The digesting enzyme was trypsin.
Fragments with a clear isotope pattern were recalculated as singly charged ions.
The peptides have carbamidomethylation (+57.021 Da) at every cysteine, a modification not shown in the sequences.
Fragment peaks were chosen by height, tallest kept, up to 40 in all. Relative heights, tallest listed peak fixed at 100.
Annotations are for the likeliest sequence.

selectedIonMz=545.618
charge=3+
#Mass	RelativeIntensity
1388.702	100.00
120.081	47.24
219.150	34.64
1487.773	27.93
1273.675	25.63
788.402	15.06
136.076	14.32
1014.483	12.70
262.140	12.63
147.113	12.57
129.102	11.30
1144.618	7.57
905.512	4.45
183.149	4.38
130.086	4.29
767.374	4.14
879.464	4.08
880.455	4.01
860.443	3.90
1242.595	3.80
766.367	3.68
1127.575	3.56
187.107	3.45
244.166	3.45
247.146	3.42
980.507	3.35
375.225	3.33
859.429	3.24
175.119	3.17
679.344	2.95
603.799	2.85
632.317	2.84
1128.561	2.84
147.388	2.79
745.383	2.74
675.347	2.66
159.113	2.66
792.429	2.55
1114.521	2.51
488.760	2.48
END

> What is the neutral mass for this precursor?
1633.832 Da, i.e. (m/z − 1.00728) × 3.

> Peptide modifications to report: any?
The answer is no.

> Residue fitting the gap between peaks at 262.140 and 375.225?
The gap is 113.085, which matches leucine or isoleucine (L/I), residue mass 113.084.

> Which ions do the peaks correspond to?
147.113 y1, 262.140 y2, 375.225 y3, 1273.675 y11, 1388.702 y12, 1487.773 y13, 247.146 b2, 129.102 y1-18, 130.086 y1-17, 219.150 a2, 120.081 immonium F

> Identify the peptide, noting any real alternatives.
FVDEGLRNESLLDK 99%